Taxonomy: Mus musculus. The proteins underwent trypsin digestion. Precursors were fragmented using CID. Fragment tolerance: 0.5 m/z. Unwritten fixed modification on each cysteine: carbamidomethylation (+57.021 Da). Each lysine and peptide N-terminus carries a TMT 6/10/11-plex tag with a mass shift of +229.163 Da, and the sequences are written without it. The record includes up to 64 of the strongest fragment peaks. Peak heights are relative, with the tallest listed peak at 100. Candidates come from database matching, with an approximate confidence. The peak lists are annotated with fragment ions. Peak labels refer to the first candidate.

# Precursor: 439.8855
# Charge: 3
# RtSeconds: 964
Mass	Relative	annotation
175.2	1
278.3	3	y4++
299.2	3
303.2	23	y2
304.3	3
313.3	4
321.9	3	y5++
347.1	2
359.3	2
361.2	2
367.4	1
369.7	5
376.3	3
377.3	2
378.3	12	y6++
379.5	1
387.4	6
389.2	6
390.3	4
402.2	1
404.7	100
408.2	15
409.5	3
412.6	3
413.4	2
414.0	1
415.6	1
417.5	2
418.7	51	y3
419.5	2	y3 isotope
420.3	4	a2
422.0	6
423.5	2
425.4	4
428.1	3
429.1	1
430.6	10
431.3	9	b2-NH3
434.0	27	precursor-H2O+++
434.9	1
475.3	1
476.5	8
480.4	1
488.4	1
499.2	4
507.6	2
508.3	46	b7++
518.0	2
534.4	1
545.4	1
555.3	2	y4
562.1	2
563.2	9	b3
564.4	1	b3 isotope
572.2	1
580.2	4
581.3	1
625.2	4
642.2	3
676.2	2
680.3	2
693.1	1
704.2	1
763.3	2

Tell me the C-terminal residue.
The residue is arginine (R).

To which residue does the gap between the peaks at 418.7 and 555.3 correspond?
The gap equals 136.6 and corresponds to histidine (H), which has a residue mass of 137.1.

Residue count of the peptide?
Residue count: 9.

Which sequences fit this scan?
{"AM(ox)DLSHDQR": "95%"}

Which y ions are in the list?
y2, y3, y4, y5 and y6.

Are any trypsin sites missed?
No missed cleavages.

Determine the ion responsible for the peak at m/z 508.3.
The peak at m/z 508.3 is the ion b7++, which here means the first 7 residues (AMDLSHD), charge 2+.